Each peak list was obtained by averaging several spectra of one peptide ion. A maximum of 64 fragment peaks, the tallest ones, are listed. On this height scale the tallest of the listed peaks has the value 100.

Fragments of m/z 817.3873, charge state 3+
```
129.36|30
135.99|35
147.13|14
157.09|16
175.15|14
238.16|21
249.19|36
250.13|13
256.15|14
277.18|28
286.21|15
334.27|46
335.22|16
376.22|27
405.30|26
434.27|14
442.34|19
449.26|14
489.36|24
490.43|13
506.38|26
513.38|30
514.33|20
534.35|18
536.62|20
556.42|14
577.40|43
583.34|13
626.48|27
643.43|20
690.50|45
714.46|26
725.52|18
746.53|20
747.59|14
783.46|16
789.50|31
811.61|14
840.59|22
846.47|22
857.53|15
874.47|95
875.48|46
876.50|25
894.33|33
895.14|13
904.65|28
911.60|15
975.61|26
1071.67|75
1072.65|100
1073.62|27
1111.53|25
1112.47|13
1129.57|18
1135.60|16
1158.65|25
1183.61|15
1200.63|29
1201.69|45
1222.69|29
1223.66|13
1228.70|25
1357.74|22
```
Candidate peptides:
#1 DRLEEAC(cam)PGTVSC(cam)ADVLALM(ox)AR, 99%
Calculated mass: 2449.1400 Da; Share of listed intensity explained: 38%; Order not fixed by the main ion series: D1-E5, P8-T10, A14-D15, L19-A21
Ion assignments:
175.15 y1
376.22 y3-NH3
489.36 y4-NH3
506.38 y4
577.40 y5
643.43 b5
690.50 y6
714.46 b6
789.50 y7
811.61 precursor-H2O³⁺
846.47 a7
857.53 b7-NH3
874.47 b7
875.48 b7 iso1
904.65 y8 or y17²⁺
975.61 y9
1111.53 b10-H2O
1112.47 b10-H2O iso1
1129.57 b10
1135.60 y10
1222.69 y11
1223.66 y11 iso1
1228.70 b11

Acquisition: organism=Zea mays. Spectra were acquired by HCD fragmentation. Fragment m/z values are accurate only to about 0.5.